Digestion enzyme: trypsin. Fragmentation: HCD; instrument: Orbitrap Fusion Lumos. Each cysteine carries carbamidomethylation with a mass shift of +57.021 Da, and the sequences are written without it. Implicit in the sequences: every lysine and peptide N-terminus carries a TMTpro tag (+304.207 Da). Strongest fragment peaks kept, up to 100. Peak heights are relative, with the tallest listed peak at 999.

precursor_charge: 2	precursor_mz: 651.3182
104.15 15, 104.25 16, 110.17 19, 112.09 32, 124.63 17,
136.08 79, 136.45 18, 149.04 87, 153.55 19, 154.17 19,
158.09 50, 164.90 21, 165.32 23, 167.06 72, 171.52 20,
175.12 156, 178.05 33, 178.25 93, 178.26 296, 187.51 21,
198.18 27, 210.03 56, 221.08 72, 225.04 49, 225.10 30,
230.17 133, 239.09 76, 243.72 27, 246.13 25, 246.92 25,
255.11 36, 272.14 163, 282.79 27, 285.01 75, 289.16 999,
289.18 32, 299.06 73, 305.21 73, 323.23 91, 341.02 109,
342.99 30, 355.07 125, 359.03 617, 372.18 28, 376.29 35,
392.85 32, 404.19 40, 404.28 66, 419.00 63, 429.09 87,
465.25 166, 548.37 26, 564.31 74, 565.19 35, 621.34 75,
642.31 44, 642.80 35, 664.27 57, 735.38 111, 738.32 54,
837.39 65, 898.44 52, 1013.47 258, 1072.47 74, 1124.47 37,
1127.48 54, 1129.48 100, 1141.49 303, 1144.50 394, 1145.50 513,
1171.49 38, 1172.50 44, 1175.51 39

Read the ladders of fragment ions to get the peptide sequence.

The uncharged mass of the precursor at m/z 651.3182 (2+) is 1300.622 Da.

Reading the y ions from the C-terminus, with water plus a proton (19.018) as the start:
y1 175.12: +156.10 = R
y2 289.16: +114.04 = N
y3 404.19: +115.03 = D
y? 738.32: +334.13 = a gap of unknown composition
y? 837.39: +99.07 = V
Mass difference, last y ion to MH+: 464.24 = C(+57.02) with the terminal +304.21

Starting from a proton (1.007), the b series reads from the N-terminus:
b1 465.25: +464.24 = C(+57.02) with the terminal +304.21
b2 564.31: +99.06 = V
b3 621.34: +57.03 = G
b4 735.38: +114.04 = N
b5 898.44: +163.06 = Y
b6 1013.47: +115.03 = D
End of the b ladder to MH+ - H2O: 270.15 = possibly N + R

The matching sequence is CVGNYDNR, which has a calculated mass of 1300.615 Da.

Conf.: high
Assignments:
* 289.16 = y2+
* 1013.47 = b6+
* 465.25 = b1+
* 272.14 = y2-NH3+
* 175.12 = y1+
* 735.38 = b4+
* 136.08 = imm(Y)
* 621.34 = b3+
* 564.31 = b2+
* 305.21 = tag ion
* 837.39 = y7+
* 664.27 = y5-NH3+
* 738.32 = y6+
* 898.44 = b5+
* 158.09 = y1-NH3+
* 642.31 = precursor-H2O++
* 404.19 = y3+
* 642.80 = precursor-NH3++
* 112.09 = imm(R-NH3)